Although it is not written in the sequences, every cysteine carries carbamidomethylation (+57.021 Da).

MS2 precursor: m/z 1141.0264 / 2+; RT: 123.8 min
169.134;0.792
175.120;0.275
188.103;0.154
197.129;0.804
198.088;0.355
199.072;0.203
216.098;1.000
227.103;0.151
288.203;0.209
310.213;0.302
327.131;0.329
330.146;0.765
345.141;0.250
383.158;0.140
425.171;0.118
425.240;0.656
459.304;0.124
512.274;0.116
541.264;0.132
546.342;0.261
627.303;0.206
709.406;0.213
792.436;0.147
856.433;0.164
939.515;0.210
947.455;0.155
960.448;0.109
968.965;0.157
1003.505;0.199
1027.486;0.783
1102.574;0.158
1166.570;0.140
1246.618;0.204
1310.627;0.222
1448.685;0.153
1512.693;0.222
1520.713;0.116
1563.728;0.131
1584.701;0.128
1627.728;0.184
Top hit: NTEPVLDSDGSYFM[Oxidation]YSK[Carbamyl]LR 0.90
PTMs: oxidation on M14 and carbamylation on K17
Explained intensity: 78%
Backbone bonds with an ion: 15 of 18
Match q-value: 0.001
Measured neutral mass: 2280.038 Da
Matched peaks: y_1 = 175.120; y_2 = 288.203; y_3 = 459.304; y_4 = 546.342; y_5 = 709.406; y_6 = 856.433; y_7 = 1003.505; y_8 = 1166.570; y_9 2+ = 627.303; y_10 = 1310.627; y_12 = 1512.693; y_13 = 1627.728; y_16 2+ = 968.965; b_2 = 216.098; b_3 = 345.141; b_5 = 541.264; y_6-CH4SO = 792.436; y_8-CH4SO = 1102.574; y_10-CH4SO = 1246.618; y_12-CH4SO = 1448.685; y_16-NH3 2+ = 960.448; b_2-H2O = 198.088; b_2-NH3 = 199.072; b_3-H2O = 327.131; b_4-NH3 = 425.171; a_2 = 188.103; int(PV-CO) = 169.134; int(PV) = 197.129; int(EP) = 227.103; int(PVL) = 310.213; int(PVLD) = 425.240; int(PVLDS) = 512.274

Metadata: The peptides result from digestion with trypsin. Instrument: Q Exactive HF, HCD.